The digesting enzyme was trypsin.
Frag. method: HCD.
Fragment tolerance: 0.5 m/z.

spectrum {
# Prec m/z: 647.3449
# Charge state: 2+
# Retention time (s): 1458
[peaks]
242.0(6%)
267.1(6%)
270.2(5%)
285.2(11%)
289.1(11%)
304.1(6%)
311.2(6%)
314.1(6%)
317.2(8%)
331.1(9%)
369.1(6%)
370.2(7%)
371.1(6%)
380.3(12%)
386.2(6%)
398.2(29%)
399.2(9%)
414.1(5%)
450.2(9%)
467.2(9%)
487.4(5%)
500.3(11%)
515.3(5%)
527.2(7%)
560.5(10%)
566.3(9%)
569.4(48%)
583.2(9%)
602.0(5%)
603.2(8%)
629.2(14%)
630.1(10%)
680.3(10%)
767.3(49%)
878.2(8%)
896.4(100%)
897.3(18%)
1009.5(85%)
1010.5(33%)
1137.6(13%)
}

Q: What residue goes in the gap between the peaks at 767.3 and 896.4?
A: Delta = 129.1; match: glutamate (E) (residue mass 129.0).

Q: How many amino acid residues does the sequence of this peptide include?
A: It contains 11 residues.

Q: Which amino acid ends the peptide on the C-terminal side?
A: Residue: arginine (R).

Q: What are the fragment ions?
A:
b3-H2O+ 267.1
b3+ 285.2
y2+ 304.1
a4+ 370.2
b4-H2O+ 380.3
b4+ 398.2
b4+ isotope 399.2
y3-NH3+ 450.2
y3+ 467.2
b5+ 527.2
y9-H2O++ or b10++ 560.5
y4+ 566.3
y9++ 569.4
y5+ 680.3
y6+ 767.3
y7+ 896.4
y7+ isotope 897.3
y8+ 1009.5
y8+ isotope 1010.5
y9+ 1137.6

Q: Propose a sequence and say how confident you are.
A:
1. GVKIESNVYER	0.99